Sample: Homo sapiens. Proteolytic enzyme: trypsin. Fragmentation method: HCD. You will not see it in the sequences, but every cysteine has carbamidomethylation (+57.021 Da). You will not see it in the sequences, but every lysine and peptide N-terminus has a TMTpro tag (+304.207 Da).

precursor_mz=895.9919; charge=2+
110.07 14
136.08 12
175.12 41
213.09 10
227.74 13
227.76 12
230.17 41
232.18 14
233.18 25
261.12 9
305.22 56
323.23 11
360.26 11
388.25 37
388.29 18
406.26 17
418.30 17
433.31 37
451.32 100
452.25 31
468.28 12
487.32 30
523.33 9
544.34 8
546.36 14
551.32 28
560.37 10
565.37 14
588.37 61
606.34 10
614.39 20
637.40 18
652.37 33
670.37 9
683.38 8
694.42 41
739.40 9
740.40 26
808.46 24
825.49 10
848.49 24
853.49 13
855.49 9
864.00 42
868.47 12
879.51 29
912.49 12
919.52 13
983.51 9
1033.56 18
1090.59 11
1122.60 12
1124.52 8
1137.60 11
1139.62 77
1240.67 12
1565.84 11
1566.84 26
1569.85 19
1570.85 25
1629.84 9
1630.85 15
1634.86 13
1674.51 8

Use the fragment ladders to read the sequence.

For precursor m/z 895.9919 and charge 2+: neutral mass 1789.969 Da.

y series, read from the C-terminus, beginning at water plus a proton (19.018):
y1 451.32: +432.30 = K(+304.21)
y2 637.40: +186.08 = W
y3 694.42: +57.02 = G
y4 808.46: +114.04 = N
y5 879.51: +71.05 = A
y7 1139.62: +260.11 = maybe L/I + M(+15.99), or P + Y; order not shown
y8 1240.67: +101.05 = T
Subtracting the last y ion from MH+: 550.31 = maybe M(+15.99) + V, after taking off the terminal +304.21; order not shown

The b series is read from the N-terminus and starts from a proton (1.007):
b1 452.25: +451.24 = M(+15.99) with the terminal +304.21
b2 551.32: +99.07 = V
b3 652.37: +101.05 = T
b5 912.49: +260.12 = maybe L/I + M(+15.99), or P + Y; order not shown
b6 983.51: +71.02 = A

Result: M[Oxidation]VT[gap 260.12]ANGWK, incomplete where a mass is shown.

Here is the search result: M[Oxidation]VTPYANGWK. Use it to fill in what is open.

PY accounts for the 260.12 gap (calc. 260.116).
The peptide's calculated mass is 1789.968 Da.

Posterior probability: 99%
Ion assignments: 136.08 immonium Y; 305.22 intact tag; 433.31 y1-H2O; 451.32 y1; 452.25 b1; 487.32 b2-CH4SO; 523.33 a2; 551.32 b2; 588.37 b3-CH4SO; 637.40 y2; 652.37 b3; 670.37 y9^2; 694.42 y3; 808.46 y4; 848.49 b5-CH4SO; 864.00 precursor-CH4SO^2; 879.51 y5; 912.49 b5; 919.52 b6-CH4SO; 983.51 b6; 1033.56 b7-CH4SO; 1090.59 b8-CH4SO; 1122.60 y7-NH3; 1139.62 y7; 1240.67 y8